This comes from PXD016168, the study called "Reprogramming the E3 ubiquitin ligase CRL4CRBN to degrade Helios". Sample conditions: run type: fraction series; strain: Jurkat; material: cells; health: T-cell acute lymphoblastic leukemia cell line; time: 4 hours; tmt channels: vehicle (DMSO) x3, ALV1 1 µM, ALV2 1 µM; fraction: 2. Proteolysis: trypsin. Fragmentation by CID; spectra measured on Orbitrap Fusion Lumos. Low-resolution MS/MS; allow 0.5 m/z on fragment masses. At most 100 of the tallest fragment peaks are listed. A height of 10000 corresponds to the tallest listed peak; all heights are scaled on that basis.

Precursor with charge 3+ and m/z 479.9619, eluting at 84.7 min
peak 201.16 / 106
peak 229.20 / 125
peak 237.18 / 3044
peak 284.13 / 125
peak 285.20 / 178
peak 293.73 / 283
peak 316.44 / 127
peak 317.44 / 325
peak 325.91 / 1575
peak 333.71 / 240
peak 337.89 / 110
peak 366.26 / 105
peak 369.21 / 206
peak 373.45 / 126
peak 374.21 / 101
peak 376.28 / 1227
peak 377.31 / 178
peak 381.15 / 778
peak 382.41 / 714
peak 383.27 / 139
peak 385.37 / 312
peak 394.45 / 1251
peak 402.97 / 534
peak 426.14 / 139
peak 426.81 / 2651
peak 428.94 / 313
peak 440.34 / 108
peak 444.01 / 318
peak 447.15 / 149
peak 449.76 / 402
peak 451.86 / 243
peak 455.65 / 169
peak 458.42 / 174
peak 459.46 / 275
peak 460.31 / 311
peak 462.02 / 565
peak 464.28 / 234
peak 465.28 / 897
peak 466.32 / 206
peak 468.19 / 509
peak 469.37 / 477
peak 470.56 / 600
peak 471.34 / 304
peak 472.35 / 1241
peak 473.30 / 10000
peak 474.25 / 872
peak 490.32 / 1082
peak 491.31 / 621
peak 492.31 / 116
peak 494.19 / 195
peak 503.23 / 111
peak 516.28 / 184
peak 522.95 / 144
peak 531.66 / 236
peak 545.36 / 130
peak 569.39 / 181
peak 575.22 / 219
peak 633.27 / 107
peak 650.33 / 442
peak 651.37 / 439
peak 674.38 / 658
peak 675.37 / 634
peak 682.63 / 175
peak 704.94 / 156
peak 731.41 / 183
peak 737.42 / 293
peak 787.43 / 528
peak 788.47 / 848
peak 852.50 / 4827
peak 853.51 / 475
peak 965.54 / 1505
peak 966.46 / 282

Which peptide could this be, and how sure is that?
[+229.1629]-EIPPADIPK[+229.1629]
Probability correct: 99%

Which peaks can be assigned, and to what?
237.18  y2²⁺
293.73  y3²⁺
333.71  b4²⁺
369.21  b5²⁺
376.28  y1
377.31  y1 M+1
472.35  b2
473.30  y2
474.25  y2 M+1
737.42  b5
852.50  b6
853.51  b6 M+1
965.54  b7

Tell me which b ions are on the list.
b2, b4, b5, b6 and b7.

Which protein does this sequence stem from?
NF-kappa-B-repressing factor (NKRF, O15226), residues 223 to 231.

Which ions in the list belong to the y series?
y1, y2 and y3.